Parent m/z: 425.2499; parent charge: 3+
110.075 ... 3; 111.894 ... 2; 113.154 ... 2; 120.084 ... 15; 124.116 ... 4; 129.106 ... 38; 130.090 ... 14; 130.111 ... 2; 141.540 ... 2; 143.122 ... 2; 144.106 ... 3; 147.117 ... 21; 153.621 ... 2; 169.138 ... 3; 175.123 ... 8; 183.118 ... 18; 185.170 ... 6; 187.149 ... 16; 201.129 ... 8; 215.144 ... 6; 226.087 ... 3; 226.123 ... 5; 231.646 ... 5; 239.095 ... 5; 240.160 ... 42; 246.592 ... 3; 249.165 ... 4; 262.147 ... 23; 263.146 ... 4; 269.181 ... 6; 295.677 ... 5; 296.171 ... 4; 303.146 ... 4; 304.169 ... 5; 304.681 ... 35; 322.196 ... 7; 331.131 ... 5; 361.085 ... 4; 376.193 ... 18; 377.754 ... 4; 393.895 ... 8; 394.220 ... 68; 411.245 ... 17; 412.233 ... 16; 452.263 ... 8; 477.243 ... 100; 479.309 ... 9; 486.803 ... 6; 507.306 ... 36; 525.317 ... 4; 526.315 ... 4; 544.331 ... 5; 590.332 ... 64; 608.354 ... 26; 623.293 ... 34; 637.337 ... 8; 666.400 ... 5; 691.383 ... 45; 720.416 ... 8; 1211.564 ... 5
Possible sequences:
1) KVNKITITNDK (55%)
2) VTVM(+15.99)ASLRRPK (10%)
3) IALTSANKLTNK (5%)
Explained peaks for the first candidate: y7-NH3^2+ 394.220

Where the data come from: The origin of the sample is Homo sapiens. Fragmentation mode: HCD.